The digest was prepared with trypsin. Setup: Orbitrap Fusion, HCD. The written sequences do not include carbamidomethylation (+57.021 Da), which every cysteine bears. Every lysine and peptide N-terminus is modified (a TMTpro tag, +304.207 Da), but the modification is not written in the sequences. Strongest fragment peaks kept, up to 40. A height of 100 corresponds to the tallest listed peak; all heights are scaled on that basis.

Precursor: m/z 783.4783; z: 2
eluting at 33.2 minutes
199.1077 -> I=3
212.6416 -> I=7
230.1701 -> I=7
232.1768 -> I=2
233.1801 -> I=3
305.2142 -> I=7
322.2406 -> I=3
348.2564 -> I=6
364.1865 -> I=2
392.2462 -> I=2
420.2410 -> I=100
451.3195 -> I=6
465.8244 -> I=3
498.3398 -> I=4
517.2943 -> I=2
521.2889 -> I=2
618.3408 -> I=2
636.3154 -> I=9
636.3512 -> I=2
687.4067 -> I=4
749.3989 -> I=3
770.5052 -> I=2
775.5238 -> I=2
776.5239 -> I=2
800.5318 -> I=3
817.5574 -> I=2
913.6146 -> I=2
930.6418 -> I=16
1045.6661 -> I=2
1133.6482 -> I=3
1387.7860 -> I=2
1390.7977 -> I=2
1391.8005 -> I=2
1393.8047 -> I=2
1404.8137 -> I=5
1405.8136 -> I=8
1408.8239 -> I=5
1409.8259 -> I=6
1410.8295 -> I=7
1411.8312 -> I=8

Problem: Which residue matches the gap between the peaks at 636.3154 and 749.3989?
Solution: The residue mass of leucine or isoleucine (L/I) is 113.0841, which matches the gap of 113.0835.

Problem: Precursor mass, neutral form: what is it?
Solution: First m/z − 1.00728, then × 2: 1564.942 Da.

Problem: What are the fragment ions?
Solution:
intact tag 305.2142
b1+ 392.2462
y1+ 451.3195
y5++ 465.8244
b2+ 521.2889
b3+ 636.3154
b4+ 749.3989
y4-NH3+ 800.5318
y4+ 817.5574
y5-NH3+ 913.6146
y5+ 930.6418
y6+ 1045.6661

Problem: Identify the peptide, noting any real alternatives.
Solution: SEDLPLRK
Match probability: 99%

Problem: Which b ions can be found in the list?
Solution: b1, b2, b3 and b4.